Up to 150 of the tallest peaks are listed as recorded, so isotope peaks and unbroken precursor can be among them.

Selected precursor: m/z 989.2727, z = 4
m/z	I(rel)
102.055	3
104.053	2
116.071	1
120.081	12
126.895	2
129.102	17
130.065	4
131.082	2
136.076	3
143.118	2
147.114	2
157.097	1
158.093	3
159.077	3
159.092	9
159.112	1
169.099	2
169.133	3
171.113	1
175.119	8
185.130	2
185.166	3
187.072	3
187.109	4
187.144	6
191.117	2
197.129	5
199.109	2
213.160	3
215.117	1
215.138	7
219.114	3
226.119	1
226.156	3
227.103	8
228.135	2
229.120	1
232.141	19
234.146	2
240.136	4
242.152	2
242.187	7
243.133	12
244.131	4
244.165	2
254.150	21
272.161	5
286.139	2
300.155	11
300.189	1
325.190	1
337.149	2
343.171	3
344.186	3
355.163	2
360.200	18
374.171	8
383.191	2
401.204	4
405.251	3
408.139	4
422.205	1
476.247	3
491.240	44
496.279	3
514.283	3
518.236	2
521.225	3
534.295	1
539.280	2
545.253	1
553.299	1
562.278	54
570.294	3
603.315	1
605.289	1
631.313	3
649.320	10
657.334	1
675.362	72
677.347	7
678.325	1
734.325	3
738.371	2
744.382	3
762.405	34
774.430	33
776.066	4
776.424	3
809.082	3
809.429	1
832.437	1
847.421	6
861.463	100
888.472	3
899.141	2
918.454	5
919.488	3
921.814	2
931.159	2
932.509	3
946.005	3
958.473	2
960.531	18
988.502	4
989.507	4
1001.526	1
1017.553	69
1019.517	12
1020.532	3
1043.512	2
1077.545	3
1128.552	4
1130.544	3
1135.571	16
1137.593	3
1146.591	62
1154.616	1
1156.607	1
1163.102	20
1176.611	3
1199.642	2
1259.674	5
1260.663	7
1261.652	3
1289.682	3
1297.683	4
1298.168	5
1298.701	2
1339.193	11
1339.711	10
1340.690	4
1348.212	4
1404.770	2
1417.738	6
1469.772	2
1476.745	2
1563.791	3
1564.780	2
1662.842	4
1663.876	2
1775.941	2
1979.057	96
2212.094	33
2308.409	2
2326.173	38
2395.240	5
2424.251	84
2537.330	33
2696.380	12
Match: LKYEDIPEFPVSTVE[Methyl]GHAGQLVLGTLEGVSVIAMQGR
Confidence: fair, 75%
Fragment matches: 102.055 imm(E); 104.053 imm(M); 120.081 imm(F); 129.102 int(GV-CO); 131.082 int(GT-CO); 136.076 imm(Y); 143.118 int(LG-CO); 157.097 int(GV); 158.093 y1-NH3; 159.077 int(GT); 159.112 int(VS-CO); 169.099 int(VS-H2O); 169.133 int(PV-CO); 171.113 int(LG); 175.119 y1; 185.130 int(IA); 185.166 int(LV-CO); 187.072 int(EG); 187.109 int(VS); 187.144 int(TL-CO); 197.129 int(PV); 199.109 int(PE-CO); 213.160 int(LV); 215.117 y2-NH3; 215.138 int(TL); 226.119 int(GVS-H2O); 227.103 int(PE); 229.120 int(DI); 232.141 y2; 242.152 int(QL); 242.187 b2; 243.133 int(VE[Methyl]); 244.131 int(GVS); 254.150 int(LGT-H2O); 272.161 int(LGT); 286.139 int(EGV); 300.155 int(VE[Methyl]G); 343.171 y3-NH3; 360.200 y3; 374.171 int(PEF); 401.204 int(TVE[Methyl]G); 405.251 b3; 408.139 int(YED); 491.240 y4; 521.225 int(YEDI); 534.295 b4; 545.253 y5-NH3; 562.278 y5; 570.294 int(PEFPV); 631.313 b5-H2O; 649.320 b5; 675.362 y6; 762.405 b6; 774.430 y7; 861.463 y8; 899.141 b25^3; 960.531 y9; 1017.553 y10; 1135.571 b9; 1146.591 y11; 1163.102 b21^2; 1259.674 y12; 1260.663 b36^3; 1297.683 b24^2; 1339.193 b25-H2O^2; 1348.212 b25^2; 1417.738 y14; 2212.094 b20; 2424.251 b22; 2537.330 b23

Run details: Organism(s): Bacillus subtilis subsp. subtilis str. 168. The sample: strain: 168. Cleaved with trypsin. Acquisition was done on Q Exactive.